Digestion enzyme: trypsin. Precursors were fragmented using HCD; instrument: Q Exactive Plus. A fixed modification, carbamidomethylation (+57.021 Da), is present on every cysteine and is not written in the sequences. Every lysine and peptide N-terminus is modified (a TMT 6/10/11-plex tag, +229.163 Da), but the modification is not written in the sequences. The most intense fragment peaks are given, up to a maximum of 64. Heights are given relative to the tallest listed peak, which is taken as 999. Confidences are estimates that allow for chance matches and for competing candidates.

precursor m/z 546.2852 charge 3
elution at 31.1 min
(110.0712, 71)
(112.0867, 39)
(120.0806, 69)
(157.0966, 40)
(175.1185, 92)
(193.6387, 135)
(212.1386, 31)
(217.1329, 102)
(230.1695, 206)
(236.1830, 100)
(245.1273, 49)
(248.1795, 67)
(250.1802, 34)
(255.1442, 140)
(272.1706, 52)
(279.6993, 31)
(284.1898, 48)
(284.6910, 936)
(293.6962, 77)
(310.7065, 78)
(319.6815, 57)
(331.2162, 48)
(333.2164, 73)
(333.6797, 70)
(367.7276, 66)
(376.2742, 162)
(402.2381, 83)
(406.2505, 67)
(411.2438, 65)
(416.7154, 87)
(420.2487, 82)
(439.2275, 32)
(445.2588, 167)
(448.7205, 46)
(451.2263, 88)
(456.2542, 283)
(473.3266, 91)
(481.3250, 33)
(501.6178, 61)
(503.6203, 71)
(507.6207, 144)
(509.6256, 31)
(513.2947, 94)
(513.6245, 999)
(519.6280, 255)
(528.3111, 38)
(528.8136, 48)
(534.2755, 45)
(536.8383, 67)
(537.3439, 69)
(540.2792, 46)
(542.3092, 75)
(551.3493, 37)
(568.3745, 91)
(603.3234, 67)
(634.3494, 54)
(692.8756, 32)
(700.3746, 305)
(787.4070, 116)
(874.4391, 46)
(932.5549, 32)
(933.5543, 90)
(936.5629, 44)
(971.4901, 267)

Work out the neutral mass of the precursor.
Neutral mass: 1635.834 Da; formula: (m/z − 1.00728) × 3.

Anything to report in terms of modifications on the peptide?
Yes - phosphorylation on S3.

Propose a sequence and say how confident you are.
RLS(ph)PSSPFPSPR (confidence 0.99)

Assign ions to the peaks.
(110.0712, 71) ?
(112.0867, 39) immonium R-NH3
(120.0806, 69) immonium F
(157.0966, 40) ?
(175.1185, 92) y1
(193.6387, 135) b1 2+
(212.1386, 31) ?
(217.1329, 102) int. PF-CO
(230.1695, 206) intact tag
(236.1830, 100) ?
(245.1273, 49) int. PF
(248.1795, 67) ?
(250.1802, 34) b2 2+
(255.1442, 140) y2-NH3
(272.1706, 52) y2
(279.6993, 31) ?
(284.1898, 48) ?
(284.6910, 936) b3-H3PO4 2+
(293.6962, 77) ?
(310.7065, 78) ?
(319.6815, 57) ?
(331.2162, 48) ?
(333.2164, 73) b4-H3PO4 2+
(333.6797, 70) b3 2+
(367.7276, 66) ?
(376.2742, 162) ?
(402.2381, 83) ?
(406.2505, 67) ?
(411.2438, 65) ?
(416.7154, 87) b5-H2O 2+
(420.2487, 82) b6-H3PO4 2+
(439.2275, 32) y4-NH3
(445.2588, 167) ?
(448.7205, 46) ?
(451.2263, 88) ?
(456.2542, 283) y4
(473.3266, 91) ?
(481.3250, 33) ?
(501.6178, 61) ?
(503.6203, 71) ?
(507.6207, 144) ?
(509.6256, 31) ?
(513.2947, 94) ?
(513.6245, 999) precursor-H3PO4 3+
(519.6280, 255) ?
(528.3111, 38) ?
(528.8136, 48) ?
(534.2755, 45) ?
(536.8383, 67) ?
(537.3439, 69) ?
(540.2792, 46) precursor-H2O 3+
(542.3092, 75) b8-H3PO4 2+
(551.3493, 37) ?
(568.3745, 91) b3-H3PO4
(603.3234, 67) y5
(634.3494, 54) b10-H3PO4 2+
(692.8756, 32) ?
(700.3746, 305) y6
(787.4070, 116) y7
(874.4391, 46) y8
(932.5549, 32) ?
(933.5543, 90) ?
(936.5629, 44) ?
(971.4901, 267) y9